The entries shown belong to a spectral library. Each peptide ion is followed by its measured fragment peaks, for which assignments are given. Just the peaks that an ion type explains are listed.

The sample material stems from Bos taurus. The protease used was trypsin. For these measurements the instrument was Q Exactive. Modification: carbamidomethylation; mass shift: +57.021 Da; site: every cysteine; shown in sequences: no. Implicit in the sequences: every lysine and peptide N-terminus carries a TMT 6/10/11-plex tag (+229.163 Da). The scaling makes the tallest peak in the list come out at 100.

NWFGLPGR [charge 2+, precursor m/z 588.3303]
112.087	23	immonium R-NH3
120.081	37	immonium F
155.081	19	int PG
158.092	22	y1-NH3
159.092	16	immonium W
175.119	80	y1
215.114	15	y2-NH3
230.170	100	whole tag
312.167	94	y3-NH3
316.219	16	a1
325.186	7	int GLPG
329.193	43	y3
344.213	60	b1
391.175	7	int WFG
499.297	22	y5
502.297	20	a2
530.292	28	b2
579.817	18	prec-NH3++
646.368	23	y6
649.367	8	a3
677.362	21	b3
717.355	5	b4-NH3
734.382	73	b4
819.470	27	a5
832.446	21	y7
847.466	40	b5
Confidence: 99%

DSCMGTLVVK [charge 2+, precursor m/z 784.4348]
230.170	100	whole tag
345.197	41	b1
376.276	87	y1
404.234	8	a2
432.230	13	b2
475.344	43	y2
564.265	13	a3
574.412	23	y3
592.261	25	b3
687.499	14	y4
695.301	9	a4
723.298	12	b4
775.430	17	prec-H2O++
780.318	13	b5
788.542	7	y5
845.565	18	y6
853.370	10	a6
863.358	8	b6-H2O
881.369	32	b6
966.462	8	a7
976.441	7	b7-H2O
976.612	7	y7
994.454	33	b7
1065.526	5	a8
1093.522	35	b8
1136.633	4	y8
1192.589	16	b9
1223.670	11	y9
Confidence: 99%

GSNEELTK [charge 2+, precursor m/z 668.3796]
230.170	100	whole tag
259.196	5	a1
287.192	15	b1
346.228	7	a2
374.224	10	b2
376.275	36	y1
416.234	9	y5-NH3++
460.274	4	a3
477.323	29	y2
488.265	12	b3
589.314	15	a4
590.406	23	y3
617.307	24	b4
659.374	18	prec-H2O++
659.871	21	prec-NH3++
718.352	13	a5
719.455	13	y4
746.349	40	b5
831.441	7	a6
848.487	6	y5
859.437	19	b6
932.487	2	a7
942.471	4	b7-H2O
960.492	12	b7
962.546	6	y6
1049.574	6	y7
Confidence: 99%